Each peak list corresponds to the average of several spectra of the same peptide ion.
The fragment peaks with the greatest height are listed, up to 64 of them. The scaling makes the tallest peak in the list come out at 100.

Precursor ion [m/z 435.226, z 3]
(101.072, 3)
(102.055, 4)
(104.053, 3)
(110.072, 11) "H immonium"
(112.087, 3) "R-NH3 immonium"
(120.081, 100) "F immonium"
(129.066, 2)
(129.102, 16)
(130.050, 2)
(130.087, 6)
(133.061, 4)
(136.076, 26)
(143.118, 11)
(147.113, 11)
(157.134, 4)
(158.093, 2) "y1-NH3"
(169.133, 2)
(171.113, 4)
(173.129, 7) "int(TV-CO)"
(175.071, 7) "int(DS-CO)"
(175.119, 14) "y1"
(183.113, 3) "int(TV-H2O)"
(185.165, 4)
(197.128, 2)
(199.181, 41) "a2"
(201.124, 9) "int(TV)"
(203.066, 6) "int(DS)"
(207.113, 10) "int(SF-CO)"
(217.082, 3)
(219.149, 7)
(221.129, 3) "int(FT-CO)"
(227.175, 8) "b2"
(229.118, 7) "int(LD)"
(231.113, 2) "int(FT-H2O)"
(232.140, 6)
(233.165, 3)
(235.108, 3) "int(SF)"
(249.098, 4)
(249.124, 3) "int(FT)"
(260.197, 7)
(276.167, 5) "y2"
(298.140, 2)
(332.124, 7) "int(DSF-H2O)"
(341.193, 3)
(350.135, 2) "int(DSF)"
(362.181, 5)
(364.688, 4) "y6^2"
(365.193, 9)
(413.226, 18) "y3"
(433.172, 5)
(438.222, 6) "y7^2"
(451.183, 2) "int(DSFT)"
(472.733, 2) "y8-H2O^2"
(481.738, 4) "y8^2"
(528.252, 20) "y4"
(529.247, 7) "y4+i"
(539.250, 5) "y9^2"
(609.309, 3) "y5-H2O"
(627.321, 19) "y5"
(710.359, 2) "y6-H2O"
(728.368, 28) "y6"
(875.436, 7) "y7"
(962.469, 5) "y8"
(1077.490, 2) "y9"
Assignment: LLDSFTVDHTR (99%)
Mods: none | Molecular formula: C57H90N16O19 | Calculated mass: 1302.6568 Da | Protein match: S-ribosylhomocysteine lyase (luxS, P45578) | Position in protein: 3-13 | Taxon: Escherichia coli

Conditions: Sample organism: Escherichia coli. These are HCD spectra.